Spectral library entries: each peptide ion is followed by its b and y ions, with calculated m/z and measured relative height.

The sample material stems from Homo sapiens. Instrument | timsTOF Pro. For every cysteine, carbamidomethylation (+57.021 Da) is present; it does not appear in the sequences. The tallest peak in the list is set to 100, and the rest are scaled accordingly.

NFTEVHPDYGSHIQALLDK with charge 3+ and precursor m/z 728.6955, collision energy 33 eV
262.1186	41	b(2)
262.1397	78	y(2)
363.1663	28	b(3)
375.2238	13	y(3)
469.2769	33	y(8)++
488.3079	31	y(4)
492.2089	39	b(4)
512.7929	26	y(9)++
541.3036	13	y(10)++
559.3450	24	y(5)
580.7540	16	b(10)++
591.2773	15	b(5)
622.8353	50	y(11)++
624.2700	15	b(11)++
680.3488	19	y(12)++
687.4036	36	y(6)
692.7994	20	b(12)++
728.3362	39	b(6)
728.8752	100	y(13)++
749.3415	33	b(13)++
797.4046	43	y(14)++
800.4876	37	y(7)
813.3708	18	b(14)++
825.3890	16	b(7)
846.9388	18	y(15)++
848.8893	27	b(15)++
905.4314	59	b(16)++
911.4601	29	y(16)++
937.5466	20	y(8)
940.4159	22	b(8)
961.9734	47	b(17)++
961.9839	93	y(17)++
1019.4869	15	b(18)++
1024.5786	16	y(9)
1035.5182	24	y(18)++
1081.6000	17	y(10)
1103.4792	8	b(9)
1244.6633	12	y(11)
1247.5327	15	b(11)
1359.6903	12	y(12)
1456.7430	20	y(13)

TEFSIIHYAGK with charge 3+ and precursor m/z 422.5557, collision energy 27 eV
204.1343	50	y(2)
275.1714	43	y(3)
438.2347	100	y(4)
444.7505	97	y(8)++
575.2936	54	y(5)
578.2820	58	b(5)
688.3777	85	y(6)
801.4617	45	y(7)
888.4938	96	y(8)

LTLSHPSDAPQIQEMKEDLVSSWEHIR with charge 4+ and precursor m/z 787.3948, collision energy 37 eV
425.2619	44	y(3)
552.3140	37	b(5)
554.3045	44	y(4)
563.8038	41	y(9)++
574.2908	31	b(11)++
630.8328	100	b(12)++
649.3668	29	b(6)
740.3839	20	y(5)
749.8860	49	y(12)++
815.4063	41	y(13)++
824.9036	54	b(15)++
827.4158	86	y(6)
914.4479	5	y(7)
922.4629	40	b(9)
943.9569	6	y(15)++
1010.9858	41	b(18)++
1013.5163	21	y(8)
1067.5278	55	b(19)++
1113.0546	46	y(18)++
1147.5742	45	b(11)
1160.5781	38	b(21)++
1241.6273	48	y(10)

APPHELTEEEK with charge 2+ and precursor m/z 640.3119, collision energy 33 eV
403.2088	54	b(4)
532.2514	60	b(5)
635.2883	71	y(5)
746.3832	51	b(7)
748.3723	40	y(6)
877.4149	88	y(7)
1004.4683	100	b(9)
1014.4738	66	y(8)
1111.5266	84	y(9)

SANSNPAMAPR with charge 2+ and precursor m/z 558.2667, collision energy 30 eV
272.1717	10	y(2)
273.1194	16	b(3)
343.2088	21	y(3)
474.1943	21	b(5)
474.2493	18	y(4)
545.2864	13	y(5)
571.2471	6	b(6)
642.2842	6	b(7)
642.3392	100	y(6)
756.3821	12	y(7)
773.3246	8	b(8)
843.4141	14	y(8)
957.4571	6	y(9)

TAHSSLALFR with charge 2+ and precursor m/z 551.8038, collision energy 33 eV
310.1510	41	b(3)
397.1830	50	b(4)
435.2714	37	y(3)
506.3085	52	y(4)
597.2991	43	b(6)
619.3926	42	y(5)
668.3362	43	b(7)
706.4246	63	y(6)
793.4567	100	y(7)
930.5156	30	y(8)
1001.5527	58	y(9)

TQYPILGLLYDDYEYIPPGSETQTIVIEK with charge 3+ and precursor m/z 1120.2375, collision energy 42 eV
393.1768	100	b(3)
602.8246	44	y(11)++
699.8774	56	y(13)++
886.5033	38	b(8)
931.5459	41	y(8)
1162.6506	39	b(10)
1398.7474	43	y(13)